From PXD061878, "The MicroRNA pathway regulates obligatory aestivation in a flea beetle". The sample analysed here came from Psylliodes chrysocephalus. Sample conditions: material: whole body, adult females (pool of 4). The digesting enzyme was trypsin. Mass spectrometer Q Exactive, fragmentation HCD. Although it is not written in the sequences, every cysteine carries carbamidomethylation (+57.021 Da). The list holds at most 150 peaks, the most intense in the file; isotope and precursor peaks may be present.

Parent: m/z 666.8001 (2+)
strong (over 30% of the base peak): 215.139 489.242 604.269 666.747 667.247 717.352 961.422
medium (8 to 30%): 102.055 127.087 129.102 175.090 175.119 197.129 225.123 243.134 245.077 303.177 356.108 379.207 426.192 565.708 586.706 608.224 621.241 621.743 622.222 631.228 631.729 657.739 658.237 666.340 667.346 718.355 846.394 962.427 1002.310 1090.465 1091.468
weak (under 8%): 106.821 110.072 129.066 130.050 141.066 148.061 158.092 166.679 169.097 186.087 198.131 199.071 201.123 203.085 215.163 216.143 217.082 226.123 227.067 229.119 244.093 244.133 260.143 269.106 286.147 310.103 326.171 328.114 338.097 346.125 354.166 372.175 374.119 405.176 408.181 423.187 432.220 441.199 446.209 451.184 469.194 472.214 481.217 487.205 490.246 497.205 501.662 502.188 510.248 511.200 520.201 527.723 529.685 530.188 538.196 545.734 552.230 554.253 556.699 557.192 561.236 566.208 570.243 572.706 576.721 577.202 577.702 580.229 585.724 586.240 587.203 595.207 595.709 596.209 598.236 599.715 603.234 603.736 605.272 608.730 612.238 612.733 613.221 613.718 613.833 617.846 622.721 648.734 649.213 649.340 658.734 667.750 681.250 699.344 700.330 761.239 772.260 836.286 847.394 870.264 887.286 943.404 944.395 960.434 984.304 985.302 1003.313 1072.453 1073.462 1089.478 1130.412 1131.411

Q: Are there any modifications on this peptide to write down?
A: Yep: deamidation on N4.

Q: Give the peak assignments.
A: a1 at 102.055; y1-NH3 at 158.092; y1 at 175.119; internal LD-CO at 201.123; a2 at 215.139; a2 13C at 216.143; internal EN(+0.98)-CO at 217.082; b2-H2O at 225.123; internal EN(+0.98)-H2O at 227.067; internal LD at 229.119; b2 at 243.134; internal EN(+0.98) at 245.077; y2-NH3 at 286.147; y2 at 303.177; b3-H2O at 354.166; internal EN(+0.98)E-H2O at 356.108; b3 at 372.175; internal EN(+0.98)E at 374.119; y3 at 432.220; b4-H2O at 469.194; y4-NH3 at 472.214; y8++ at 481.217; b4 at 487.205; y4 at 489.242; y4 13C at 490.246; y9++ at 545.734; b5-H2O at 598.236; y5 at 604.269; y5 13C at 605.272; y6-H2O at 699.344; y6-NH3 at 700.330; y6 at 717.352; y6 13C at 718.355; y7 at 846.394; y7 13C at 847.394; y8-H2O at 943.404; y8-NH3 at 944.395; y8 at 961.422; y8 13C at 962.427; y9-H2O at 1072.453; y9-H2O 13C at 1073.462; y9 at 1090.465; y9 13C at 1091.468

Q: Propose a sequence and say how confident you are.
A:
1) ELEN(+0.98)ELDGEQR	0.99

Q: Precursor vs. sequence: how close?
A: Compared with the calculated m/z (666.7993), the error amounts to +1.2 ppm.

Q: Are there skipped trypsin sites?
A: Missed sites: 0.

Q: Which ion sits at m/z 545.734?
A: The peak at m/z 545.734 is the ion y9++, which here means the last 9 residues (ENELDGEQR), charge 2+.

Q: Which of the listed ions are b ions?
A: b2, b3 and b4.